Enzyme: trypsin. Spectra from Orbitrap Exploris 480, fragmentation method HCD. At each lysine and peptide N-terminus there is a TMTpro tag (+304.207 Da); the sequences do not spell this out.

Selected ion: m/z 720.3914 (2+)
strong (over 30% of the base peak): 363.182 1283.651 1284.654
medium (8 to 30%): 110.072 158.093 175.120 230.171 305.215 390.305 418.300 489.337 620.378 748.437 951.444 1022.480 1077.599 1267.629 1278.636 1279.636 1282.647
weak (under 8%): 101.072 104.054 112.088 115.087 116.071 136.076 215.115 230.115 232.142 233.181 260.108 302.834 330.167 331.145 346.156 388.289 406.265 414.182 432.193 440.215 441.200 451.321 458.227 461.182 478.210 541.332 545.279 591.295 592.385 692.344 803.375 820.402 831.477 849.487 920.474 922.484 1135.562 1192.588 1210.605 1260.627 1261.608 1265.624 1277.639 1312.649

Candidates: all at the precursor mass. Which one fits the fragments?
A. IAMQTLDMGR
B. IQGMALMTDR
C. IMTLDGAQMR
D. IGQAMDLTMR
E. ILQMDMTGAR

A fits best. Count of matched b and y ions: 15 for A, 3 for B, 3 for C, 4 for D and 3 for E.

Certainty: high, 99%
Peak annotations: 363.182: y3; 175.120: y1; 418.300: b1; 1022.480: y9; 305.215: whole tag; 489.337: b2; 390.305: a1; 620.378: b3; 158.093: y1-NH3; 1077.599: b7; 748.437: b4; 951.444: y8; 215.115: y2-NH3; 478.210: y4; 346.156: y3-NH3; 461.182: y4-NH3; 232.142: y2; 104.054: immonium M; 112.088: immonium R-NH3; 831.477: b5-H2O; 591.295: y5; 820.402: y7; 692.344: y6; 260.108: internal MQ; 330.167: internal TLD; 101.072: immonium Q; 849.487: b5; 432.193: internal AMQT; 230.115: internal QT; 592.385: a3; 803.375: y7-NH3; 458.227: internal QTLD; 331.145: internal AMQ